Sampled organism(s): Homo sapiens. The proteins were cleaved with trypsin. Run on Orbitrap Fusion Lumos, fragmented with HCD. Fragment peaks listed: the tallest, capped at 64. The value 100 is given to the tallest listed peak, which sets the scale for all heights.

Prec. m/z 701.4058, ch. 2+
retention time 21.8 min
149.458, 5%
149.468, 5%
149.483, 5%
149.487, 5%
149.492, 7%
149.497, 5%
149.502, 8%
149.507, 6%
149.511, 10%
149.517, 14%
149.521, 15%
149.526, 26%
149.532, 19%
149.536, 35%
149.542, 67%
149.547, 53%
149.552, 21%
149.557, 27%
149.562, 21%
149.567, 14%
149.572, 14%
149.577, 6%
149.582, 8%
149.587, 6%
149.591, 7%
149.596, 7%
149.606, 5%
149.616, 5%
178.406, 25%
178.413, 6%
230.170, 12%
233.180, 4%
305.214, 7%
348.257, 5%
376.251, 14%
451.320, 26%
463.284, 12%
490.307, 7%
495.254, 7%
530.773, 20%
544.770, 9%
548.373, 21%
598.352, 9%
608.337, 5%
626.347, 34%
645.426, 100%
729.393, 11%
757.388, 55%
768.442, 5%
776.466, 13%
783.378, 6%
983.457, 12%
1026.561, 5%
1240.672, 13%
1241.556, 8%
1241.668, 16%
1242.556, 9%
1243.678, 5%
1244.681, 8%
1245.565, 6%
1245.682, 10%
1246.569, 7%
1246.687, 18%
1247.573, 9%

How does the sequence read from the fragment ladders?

Precursor m/z = 701.4058, charge = 2+, neutral mass = 1400.797 Da.

With water plus a proton (19.018) as the starting point, the y ladder from the C-terminus reads:
y1 451.320: +432.302 = K(+304.21)
y2 548.373: +97.053 = P
y3 645.426: +97.053 = P
y4 776.466: +131.040 = M
y6 1026.561: +250.095 = tentatively S + Y, order unknown
MH+ - last y ion: 375.24 = A with the terminal +304.21

From the N-terminus, the b series, with one proton (1.007) as its origin:
b1 376.251: +375.244 = A with the terminal +304.21
b2 463.284: +87.033 = S
b3 626.347: +163.063 = Y
b4 757.388: +131.041 = M
Spacing between the final b ion and MH+ minus water: 626.41 = an unresolved gap

For the matched peptide, [TMTpro]-ASYMPPK[TMTpro], the calculated mass is 1400.798 Da.

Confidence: 99%
Ion assignments:
mz,ion
645.426,y3
757.388,b4
626.347,b3
451.320,y1
548.373,y2
376.251,b1
776.466,y4
463.284,b2
729.393,a4
598.352,a3
305.214,whole tag
608.337,b3-H2O
348.257,a1
1026.561,y6